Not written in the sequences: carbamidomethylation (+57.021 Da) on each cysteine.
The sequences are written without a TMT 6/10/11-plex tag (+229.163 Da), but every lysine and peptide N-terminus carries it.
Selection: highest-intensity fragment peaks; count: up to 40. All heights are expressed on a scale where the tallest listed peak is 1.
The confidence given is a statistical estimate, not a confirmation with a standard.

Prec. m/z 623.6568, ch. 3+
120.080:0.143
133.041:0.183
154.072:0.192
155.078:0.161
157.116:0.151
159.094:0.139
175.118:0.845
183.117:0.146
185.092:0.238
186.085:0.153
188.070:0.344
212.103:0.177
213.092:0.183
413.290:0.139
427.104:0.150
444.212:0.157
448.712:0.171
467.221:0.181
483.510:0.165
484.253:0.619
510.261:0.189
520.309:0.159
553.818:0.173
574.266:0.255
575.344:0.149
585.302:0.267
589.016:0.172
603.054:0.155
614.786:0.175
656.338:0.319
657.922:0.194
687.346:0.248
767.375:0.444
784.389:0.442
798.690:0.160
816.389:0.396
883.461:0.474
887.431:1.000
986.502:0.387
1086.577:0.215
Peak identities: 175.118 is y1, 467.221 is y4-NH3, 484.253 is y4, 574.266 is b3, 585.302 is y5, 656.338 is y6, 687.346 is b4, 767.375 is y7-NH3, 784.389 is y7, 816.389 is b5, 883.461 is y8, 887.431 is b6, 986.502 is b7
Interpretation: NDDLEAVVQATPPDR [firm]
Modifications: only the fixed ones
Calculated mass: 1867.9479 Da
Precursor mass error: +0.4 ppm
Source protein: Ketopantoate reductase N-terminal domain-containing protein (HaLaN_09828, A0A699YVW4)
Location: 52-66
Observed mass: 1867.949 Da
Order taken from the database: N1-D3, P12-D14

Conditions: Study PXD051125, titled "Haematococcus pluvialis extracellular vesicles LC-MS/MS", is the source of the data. Digestion was done with trypsin.